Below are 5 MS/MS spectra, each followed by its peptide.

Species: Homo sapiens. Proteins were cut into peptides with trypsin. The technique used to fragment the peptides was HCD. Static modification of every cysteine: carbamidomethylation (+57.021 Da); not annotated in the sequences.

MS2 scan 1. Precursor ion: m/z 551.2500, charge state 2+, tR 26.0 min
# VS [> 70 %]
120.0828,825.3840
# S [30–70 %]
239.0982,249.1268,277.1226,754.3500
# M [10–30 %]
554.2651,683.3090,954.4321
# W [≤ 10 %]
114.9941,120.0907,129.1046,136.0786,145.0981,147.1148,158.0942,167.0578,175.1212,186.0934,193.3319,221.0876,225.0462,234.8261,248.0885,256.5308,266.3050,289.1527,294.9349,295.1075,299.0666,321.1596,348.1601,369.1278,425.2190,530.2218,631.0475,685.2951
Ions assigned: y1 = 175.1212, y3 = 425.2190, y4 = 554.2651, y5 = 683.3090, y6 = 754.3500, y7 = 825.3840, y8 = 954.4321, b2 = 277.1226, b3 = 348.1601, y1-NH3 = 158.0942, y2-NH3 = 321.1596, a2 = 249.1268, imm F = 120.0828, imm Y = 136.0786
Rank 1: FEAAEQ[+0.9840]SYR
Match probability: 99%
Matched intensity: 76%
Organism: Homo sapiens

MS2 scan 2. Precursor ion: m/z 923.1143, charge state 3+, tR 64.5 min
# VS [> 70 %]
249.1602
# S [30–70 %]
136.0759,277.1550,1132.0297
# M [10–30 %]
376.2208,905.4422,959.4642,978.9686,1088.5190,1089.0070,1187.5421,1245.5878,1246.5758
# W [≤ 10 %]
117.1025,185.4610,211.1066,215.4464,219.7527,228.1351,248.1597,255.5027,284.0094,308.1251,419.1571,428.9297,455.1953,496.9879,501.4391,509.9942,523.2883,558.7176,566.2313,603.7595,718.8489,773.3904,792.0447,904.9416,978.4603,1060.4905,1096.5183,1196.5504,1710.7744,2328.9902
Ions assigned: y2 = 248.1597, y4 = 523.2883, y6 = 773.3904, y7 = 959.4642, y8 = 1096.5183, y14++ = 904.9416, y15++ = 978.4603, y17++ = 1088.5190, y18++ = 1132.0297, y20++ = 1245.5878, b2 = 277.1550, b3 = 376.2208, b19-NH3++ = 1187.5421, a2 = 249.1602, internal VQ = 228.1351, internal SGY = 308.1251, internal SGYF = 455.1953, imm Y = 136.0759, y14++ isotope = 905.4422, y15++ isotope = 978.9686
Rank 1: YIVQSGYFVEENLQHWSYFQTK via the M+1 peak
Match probability: 90%
Matched intensity: 76%
Organism: Homo sapiens

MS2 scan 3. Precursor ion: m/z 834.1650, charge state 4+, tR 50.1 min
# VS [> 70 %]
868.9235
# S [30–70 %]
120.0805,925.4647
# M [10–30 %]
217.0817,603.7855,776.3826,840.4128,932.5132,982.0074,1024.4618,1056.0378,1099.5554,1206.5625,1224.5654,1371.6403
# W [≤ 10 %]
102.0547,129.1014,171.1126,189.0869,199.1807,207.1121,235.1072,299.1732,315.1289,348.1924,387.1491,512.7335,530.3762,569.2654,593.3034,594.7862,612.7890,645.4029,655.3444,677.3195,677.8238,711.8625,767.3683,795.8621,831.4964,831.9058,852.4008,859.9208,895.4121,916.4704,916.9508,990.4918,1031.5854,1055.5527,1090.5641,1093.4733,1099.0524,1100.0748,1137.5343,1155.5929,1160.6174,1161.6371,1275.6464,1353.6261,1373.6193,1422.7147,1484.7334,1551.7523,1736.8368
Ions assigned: y4 = 530.3762, y5 = 645.4029, y8 = 932.5132, y9 = 1031.5854, y10 = 1160.6174, y11 = 1275.6464, y12 = 1422.7147, y12++ = 711.8625, y13 = 1551.7523, y13++ = 776.3826, y14++ = 840.4128, y15 = 1736.8368, y15++ = 868.9235, y16++ = 925.4647, y17++ = 982.0074, y18++ = 1055.5527, y19++ = 1099.0524, y20++ = 1155.5929, b2 = 217.0817, b8 = 895.4121, b9 = 1024.4618, b9++ = 512.7335, b10 = 1137.5343, b10++ = 569.2654, b11 = 1224.5654, b11++ = 612.7890, b12 = 1371.6403, b13 = 1484.7334, y1-H2O = 129.1014, y13-H2O++ = 767.3683, y14-NH3++ = 831.9058, y15-H2O++ = 859.9208, y16-H2O++ = 916.4704, y16-NH3++ = 916.9508, b4-H2O = 387.1491, b11-H2O = 1206.5625, b11-H2O++ = 603.7855, b12-H2O = 1353.6261, b12-H2O++ = 677.3195, a2 = 189.0869, internal LG = 171.1126, internal SF-CO = 207.1121, internal SF = 235.1072, internal GQE = 315.1289, internal ISF = 348.1924, imm E = 102.0547, imm F = 120.0805, b12-H2O++ isotope = 677.8238, y19++ isotope = 1099.5554
Rank 1: SESTFKNTEISFILGQEFDEVTADDRKVK
Match probability: 99%
Matched intensity: 89%
Organism: Homo sapiens

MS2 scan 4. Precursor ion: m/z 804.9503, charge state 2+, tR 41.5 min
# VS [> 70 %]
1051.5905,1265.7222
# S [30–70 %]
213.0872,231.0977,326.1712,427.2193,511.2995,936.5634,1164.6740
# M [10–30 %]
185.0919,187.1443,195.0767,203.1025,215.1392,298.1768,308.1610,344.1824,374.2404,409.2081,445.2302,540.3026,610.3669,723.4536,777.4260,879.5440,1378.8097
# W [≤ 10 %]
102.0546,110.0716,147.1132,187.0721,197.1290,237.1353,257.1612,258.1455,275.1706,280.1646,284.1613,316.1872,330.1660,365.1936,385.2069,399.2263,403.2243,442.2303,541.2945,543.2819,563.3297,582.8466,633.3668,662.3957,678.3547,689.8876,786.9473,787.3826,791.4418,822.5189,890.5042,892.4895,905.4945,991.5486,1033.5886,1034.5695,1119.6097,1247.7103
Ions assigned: y1 = 147.1132, y2 = 275.1706, y3 = 374.2404, y4 = 511.2995, y5 = 610.3669, y6 = 723.4536, y7 = 822.5189, y8 = 879.5440, y9 = 936.5634, y10 = 1051.5905, y11 = 1164.6740, y11++ = 582.8466, y12 = 1265.7222, y12++ = 633.3668, y13 = 1378.8097, b2 = 231.0977, b3 = 344.1824, b4 = 445.2302, b8 = 787.3826, y2-H2O = 257.1612, y2-NH3 = 258.1455, y10-H2O = 1033.5886, y10-NH3 = 1034.5695, y12-H2O = 1247.7103, b2-H2O = 213.0872, b3-H2O = 326.1712, b4-H2O = 427.2193, b5-H2O = 540.3026, a1 = 102.0546, a2 = 203.1025, a3 = 316.1872, internal TI-CO = 187.1443, internal TI-H2O = 197.1290, internal TI = 215.1392, internal VH = 237.1353, internal TLD = 330.1660, internal HVQ = 365.1936, imm H = 110.0716
Rank 1: [+42.0106]-STITLDGGVLVHVQK
Match probability: 99%
Matched intensity: 81%
Organism: Homo sapiens

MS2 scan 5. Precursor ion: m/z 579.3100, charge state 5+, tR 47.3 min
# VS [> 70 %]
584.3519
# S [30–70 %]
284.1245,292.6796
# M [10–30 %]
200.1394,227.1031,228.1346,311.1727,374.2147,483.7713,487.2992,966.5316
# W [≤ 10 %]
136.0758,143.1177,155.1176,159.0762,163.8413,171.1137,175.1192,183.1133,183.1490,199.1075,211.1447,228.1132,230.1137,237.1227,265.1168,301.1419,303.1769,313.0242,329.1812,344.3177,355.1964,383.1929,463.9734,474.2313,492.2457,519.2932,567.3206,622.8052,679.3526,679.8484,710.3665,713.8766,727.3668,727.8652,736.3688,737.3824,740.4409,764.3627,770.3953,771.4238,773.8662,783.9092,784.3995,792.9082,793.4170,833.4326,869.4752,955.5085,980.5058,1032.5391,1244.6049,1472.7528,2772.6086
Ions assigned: y1 = 175.1192, y2 = 303.1769, y3 = 374.2147, y4 = 487.2992, y5 = 584.3519, y5++ = 292.6796, y7 = 740.4409, y8 = 869.4752, y9 = 966.5316, y9++ = 483.7713, y10++ = 519.2932, b2 = 228.1346, b3 = 329.1812, b4 = 492.2457, b14++ = 736.3688, b15++ = 792.9082, y5-NH3 = 567.3206, b3-H2O = 311.1727, b4-H2O = 474.2313, b14-H2O++ = 727.3668, b15-H2O++ = 783.9092, b15-NH3++ = 784.3995, a2 = 200.1394, internal SA = 159.0762, internal PL-CO = 183.1490, internal PE-CO = 199.1075, internal PL = 211.1447, internal PE = 227.1031, internal SAA = 230.1137, internal TY-CO = 237.1227, internal TY = 265.1168, internal PEG = 284.1245, internal PEGV = 383.1929, imm Y = 136.0758, b14-H2O++ isotope = 727.8652, b15++ isotope = 793.4170
Rank 1: NLTYFGVVHGPSAQLLSAAPEGVPLAQR
Match probability: 99%
Matched intensity: 87%
Organism: Homo sapiens